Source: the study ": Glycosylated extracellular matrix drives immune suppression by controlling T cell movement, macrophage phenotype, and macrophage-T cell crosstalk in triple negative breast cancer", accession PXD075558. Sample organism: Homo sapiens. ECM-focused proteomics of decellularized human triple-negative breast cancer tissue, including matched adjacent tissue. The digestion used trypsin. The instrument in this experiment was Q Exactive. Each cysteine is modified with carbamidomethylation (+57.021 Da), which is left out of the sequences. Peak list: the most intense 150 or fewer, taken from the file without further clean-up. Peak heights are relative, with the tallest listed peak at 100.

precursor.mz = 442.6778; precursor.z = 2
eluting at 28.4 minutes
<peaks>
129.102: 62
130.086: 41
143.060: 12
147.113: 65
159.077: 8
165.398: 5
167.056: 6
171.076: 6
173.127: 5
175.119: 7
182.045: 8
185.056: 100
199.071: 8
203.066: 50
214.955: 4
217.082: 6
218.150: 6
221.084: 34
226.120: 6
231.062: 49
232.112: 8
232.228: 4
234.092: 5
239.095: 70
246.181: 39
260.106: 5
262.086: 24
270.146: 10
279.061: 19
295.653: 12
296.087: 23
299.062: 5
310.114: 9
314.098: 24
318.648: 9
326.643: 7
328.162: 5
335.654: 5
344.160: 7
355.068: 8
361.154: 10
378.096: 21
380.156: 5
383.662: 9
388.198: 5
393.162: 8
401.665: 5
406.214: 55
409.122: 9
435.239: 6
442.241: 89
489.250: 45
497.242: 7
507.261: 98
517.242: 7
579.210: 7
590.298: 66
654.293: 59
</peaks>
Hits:
#1 DDM[Oxidation]TCVK	very strong, 99%
Protein: 4-trimethylaminobutyraldehyde dehydrogenase (ALDH9A1, P49189) | Organism: Homo sapiens | Neutral mass: 883.341 Da | Stretches of unproven order: none
Explained peaks: 147.113 -> y1+ | 246.181 -> y2+ | 406.214 -> y3+ | 507.261 -> y4+ | 654.293 -> y5+ | 231.062 -> b2+ | 378.096 -> b3+ | 129.102 -> y1-H2O+ | 130.086 -> y1-NH3+ | 489.250 -> y4-H2O+ | 590.298 -> y5-CH4SO+ | 318.648 -> y5-H2O++ | 314.098 -> b3-CH4SO+ | 203.066 -> a2+ | 232.112 -> internal-CV-CO | 234.092 -> internal-TC-CO | 260.106 -> internal-CV | 262.086 -> internal-TC | 361.154 -> internal-TCV | 409.122 -> internal-M[Oxidation]TC